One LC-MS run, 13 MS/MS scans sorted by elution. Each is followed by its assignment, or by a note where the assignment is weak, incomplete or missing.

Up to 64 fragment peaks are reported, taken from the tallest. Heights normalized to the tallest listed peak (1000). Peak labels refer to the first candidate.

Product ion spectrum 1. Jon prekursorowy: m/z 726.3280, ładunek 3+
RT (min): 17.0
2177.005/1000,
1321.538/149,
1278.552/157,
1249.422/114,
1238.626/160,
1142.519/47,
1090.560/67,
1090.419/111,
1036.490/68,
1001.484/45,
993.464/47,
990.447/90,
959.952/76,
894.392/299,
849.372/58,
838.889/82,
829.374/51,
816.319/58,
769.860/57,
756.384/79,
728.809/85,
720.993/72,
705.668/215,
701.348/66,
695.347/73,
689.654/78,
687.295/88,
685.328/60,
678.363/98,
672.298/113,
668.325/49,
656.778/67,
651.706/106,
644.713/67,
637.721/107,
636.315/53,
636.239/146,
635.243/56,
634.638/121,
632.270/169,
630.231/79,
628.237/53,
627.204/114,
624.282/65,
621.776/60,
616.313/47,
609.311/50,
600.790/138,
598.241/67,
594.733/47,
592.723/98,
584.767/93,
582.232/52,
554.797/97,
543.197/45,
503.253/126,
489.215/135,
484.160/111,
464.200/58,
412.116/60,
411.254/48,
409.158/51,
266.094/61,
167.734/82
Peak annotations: none
Peptide matches: no confident match
Neutral mass: 2175.962 Da

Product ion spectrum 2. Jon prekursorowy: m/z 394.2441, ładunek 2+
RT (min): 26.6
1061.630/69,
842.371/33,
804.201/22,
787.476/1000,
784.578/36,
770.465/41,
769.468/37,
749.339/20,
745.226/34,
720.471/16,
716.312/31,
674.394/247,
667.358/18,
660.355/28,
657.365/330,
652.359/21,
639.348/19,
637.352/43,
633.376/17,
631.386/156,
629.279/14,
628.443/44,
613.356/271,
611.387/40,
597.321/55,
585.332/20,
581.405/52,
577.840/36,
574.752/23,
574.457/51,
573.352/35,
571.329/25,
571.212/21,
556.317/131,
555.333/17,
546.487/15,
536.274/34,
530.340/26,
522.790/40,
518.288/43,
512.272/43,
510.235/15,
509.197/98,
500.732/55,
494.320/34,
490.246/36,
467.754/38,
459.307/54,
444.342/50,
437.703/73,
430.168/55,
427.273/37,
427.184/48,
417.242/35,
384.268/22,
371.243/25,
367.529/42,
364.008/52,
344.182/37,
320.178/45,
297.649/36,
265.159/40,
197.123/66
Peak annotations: none
Peptide matches: unknown
Neutral mass: 786.474 Da

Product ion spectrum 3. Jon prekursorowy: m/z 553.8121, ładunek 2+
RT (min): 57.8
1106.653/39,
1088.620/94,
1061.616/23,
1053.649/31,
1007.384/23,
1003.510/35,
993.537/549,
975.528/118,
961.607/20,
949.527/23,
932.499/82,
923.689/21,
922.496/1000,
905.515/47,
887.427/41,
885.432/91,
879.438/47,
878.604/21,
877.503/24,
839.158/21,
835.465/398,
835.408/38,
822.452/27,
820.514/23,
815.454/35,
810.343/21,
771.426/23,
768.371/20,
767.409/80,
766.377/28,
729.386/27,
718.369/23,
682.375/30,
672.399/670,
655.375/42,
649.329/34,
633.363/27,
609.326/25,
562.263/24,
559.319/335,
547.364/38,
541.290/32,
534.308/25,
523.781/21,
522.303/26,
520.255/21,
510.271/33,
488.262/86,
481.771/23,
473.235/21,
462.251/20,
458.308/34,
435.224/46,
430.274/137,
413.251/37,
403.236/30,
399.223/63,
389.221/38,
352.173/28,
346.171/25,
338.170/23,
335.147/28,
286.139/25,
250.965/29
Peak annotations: none
Peptide matches: none found
Neutral mass: 1105.610 Da

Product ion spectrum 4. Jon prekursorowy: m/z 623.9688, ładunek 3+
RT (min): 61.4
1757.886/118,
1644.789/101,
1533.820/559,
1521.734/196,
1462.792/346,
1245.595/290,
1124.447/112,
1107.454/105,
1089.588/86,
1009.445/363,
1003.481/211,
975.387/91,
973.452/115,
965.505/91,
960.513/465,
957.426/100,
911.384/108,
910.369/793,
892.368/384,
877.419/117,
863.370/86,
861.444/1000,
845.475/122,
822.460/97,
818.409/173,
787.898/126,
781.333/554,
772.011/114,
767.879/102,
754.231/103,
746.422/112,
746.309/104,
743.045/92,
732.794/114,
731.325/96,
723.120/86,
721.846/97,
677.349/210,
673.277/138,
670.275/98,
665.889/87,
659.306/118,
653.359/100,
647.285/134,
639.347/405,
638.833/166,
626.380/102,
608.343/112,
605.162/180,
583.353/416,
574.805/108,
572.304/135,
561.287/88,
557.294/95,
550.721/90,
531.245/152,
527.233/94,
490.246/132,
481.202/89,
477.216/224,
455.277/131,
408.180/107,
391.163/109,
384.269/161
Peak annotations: none
Peptide matches: unassigned
Neutral mass: 1868.885 Da

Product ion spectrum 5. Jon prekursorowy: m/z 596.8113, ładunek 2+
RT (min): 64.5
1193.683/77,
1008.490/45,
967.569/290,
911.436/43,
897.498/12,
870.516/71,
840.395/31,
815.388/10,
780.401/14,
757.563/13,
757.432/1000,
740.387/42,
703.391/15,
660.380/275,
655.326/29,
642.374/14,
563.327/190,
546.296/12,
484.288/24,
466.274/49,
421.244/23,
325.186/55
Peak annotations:
mz,ion
655.326,y5
840.395,y7
911.436,y8
1008.490,y9
Peptide matches: {"IAPANADFAFR": "high, 90%"}
Calculated monoisotopic mass: 1191.6037 Da
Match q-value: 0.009
Neutral mass: 1191.608 Da

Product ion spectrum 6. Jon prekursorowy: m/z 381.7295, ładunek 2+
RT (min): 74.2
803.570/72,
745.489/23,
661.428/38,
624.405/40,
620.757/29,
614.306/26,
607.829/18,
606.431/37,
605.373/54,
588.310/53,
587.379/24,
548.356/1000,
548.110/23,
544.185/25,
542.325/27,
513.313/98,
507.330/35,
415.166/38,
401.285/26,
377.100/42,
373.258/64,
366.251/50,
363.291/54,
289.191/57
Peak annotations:
mz,ion
289.191,y3
Peptide matches: {"GLFGVAAK": "very low, 30%", "anything else": "moderate, 70%"}
Neutral mass: 761.444 Da

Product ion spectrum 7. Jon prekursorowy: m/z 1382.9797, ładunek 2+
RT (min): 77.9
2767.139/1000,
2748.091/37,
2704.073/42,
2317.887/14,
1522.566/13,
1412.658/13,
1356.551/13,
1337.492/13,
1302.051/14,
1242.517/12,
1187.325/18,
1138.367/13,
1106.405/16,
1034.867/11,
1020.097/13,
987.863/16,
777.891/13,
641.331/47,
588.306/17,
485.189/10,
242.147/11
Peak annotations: none
Peptide matches: unidentified
Neutral mass: 2763.945 Da

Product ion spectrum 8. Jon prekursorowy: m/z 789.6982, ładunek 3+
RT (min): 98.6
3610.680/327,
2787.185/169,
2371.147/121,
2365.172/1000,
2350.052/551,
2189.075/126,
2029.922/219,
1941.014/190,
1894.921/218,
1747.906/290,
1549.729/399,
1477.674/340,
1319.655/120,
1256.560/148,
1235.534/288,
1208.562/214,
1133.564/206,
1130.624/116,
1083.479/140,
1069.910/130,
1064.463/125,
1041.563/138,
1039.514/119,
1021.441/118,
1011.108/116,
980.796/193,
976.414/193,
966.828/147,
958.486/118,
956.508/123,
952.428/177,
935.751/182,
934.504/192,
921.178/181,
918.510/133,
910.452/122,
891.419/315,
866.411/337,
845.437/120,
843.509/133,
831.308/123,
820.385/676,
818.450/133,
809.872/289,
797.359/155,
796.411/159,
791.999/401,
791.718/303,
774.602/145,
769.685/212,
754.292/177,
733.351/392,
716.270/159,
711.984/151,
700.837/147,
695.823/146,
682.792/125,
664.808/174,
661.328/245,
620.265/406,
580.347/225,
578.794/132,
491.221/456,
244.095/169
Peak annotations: none
Peptide matches: none found
Neutral mass: 2366.073 Da

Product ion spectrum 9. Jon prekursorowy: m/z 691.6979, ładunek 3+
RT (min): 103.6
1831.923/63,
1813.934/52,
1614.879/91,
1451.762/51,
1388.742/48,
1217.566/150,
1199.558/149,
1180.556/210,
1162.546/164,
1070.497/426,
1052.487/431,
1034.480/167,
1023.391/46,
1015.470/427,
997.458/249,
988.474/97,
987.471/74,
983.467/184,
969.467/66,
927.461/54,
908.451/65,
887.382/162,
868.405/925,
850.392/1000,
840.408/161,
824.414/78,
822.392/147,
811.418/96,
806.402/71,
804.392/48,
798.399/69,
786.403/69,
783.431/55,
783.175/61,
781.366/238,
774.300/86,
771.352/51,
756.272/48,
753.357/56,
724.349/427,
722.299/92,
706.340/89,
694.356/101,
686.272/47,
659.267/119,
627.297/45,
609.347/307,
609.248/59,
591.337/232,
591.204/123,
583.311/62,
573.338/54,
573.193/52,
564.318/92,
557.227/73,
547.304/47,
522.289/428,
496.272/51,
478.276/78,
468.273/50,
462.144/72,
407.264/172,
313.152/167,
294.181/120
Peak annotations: none
Peptide matches: unknown
Neutral mass: 2072.072 Da

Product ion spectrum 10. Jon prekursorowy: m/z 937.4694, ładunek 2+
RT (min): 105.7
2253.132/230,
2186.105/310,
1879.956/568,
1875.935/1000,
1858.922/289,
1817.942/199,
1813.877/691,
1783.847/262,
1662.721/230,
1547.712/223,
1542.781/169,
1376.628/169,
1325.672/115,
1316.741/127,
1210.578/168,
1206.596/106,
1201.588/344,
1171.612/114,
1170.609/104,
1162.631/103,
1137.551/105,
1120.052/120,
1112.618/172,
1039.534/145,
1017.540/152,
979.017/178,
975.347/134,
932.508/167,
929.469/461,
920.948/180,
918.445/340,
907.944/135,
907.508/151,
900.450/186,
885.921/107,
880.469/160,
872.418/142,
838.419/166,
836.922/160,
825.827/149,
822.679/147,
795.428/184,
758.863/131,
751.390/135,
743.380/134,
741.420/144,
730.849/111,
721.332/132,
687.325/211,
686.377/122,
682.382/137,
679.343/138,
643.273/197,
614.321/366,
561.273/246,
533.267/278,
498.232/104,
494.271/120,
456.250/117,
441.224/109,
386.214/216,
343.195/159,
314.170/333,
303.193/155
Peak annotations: none
Peptide matches: not identified
Neutral mass: 1872.924 Da

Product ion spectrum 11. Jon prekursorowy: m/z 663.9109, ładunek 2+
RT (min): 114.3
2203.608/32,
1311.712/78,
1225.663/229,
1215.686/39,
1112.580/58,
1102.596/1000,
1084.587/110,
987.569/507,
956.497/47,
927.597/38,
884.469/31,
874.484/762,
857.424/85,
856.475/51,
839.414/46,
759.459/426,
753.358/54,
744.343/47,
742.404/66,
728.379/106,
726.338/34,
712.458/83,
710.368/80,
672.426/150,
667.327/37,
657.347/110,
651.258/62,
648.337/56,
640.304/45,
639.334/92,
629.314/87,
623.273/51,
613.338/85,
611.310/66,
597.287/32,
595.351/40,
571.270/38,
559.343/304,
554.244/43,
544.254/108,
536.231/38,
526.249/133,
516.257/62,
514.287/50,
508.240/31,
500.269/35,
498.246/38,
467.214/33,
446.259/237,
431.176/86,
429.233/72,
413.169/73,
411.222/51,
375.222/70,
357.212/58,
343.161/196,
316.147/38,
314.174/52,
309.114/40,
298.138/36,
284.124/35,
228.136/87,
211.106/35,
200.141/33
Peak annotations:
mz,ion
712.458,y6
Peptide matches: {"STVLTIPEIIIK": "low, 45%", "anything else": "low, 55%"}
Neutral mass: 1325.807 Da

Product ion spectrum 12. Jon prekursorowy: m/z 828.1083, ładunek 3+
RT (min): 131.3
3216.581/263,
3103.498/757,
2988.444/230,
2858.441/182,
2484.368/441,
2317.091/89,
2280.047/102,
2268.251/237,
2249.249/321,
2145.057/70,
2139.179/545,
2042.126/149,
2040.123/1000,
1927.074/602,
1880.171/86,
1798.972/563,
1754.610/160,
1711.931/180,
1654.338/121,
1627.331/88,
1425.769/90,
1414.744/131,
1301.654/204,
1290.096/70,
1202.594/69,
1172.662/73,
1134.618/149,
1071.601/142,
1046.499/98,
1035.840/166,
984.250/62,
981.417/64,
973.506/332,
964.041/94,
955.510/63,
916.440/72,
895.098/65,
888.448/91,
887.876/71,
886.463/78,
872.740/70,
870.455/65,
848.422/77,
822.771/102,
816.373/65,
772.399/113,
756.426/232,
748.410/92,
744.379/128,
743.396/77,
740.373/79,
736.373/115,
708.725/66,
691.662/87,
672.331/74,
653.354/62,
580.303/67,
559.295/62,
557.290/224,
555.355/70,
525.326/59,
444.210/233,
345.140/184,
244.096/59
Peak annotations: none
Peptide matches: no reliable match
Neutral mass: 2481.303 Da

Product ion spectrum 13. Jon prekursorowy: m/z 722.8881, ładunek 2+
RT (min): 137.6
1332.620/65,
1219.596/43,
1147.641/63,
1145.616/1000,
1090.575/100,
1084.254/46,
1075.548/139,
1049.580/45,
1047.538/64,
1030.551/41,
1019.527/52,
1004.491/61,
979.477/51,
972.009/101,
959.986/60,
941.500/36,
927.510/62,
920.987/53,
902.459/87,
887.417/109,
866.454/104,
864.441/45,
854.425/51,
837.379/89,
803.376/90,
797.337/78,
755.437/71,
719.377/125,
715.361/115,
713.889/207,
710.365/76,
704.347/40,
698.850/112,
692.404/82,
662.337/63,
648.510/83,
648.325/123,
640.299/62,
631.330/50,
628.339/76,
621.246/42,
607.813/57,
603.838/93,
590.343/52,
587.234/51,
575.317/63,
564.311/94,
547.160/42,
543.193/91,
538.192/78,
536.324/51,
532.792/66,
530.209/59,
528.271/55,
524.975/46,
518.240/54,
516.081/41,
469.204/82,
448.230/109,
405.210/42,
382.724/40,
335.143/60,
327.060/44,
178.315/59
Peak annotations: none
Peptide matches: no confident match
Neutral mass: 1443.762 Da

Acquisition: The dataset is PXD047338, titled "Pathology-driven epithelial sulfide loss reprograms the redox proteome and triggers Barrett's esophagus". The specimen is from Homo sapiens. Conditions of this sample: material: esophageal biopsy. Digestion protease: trypsin. Instrument | timsTOF Pro 2.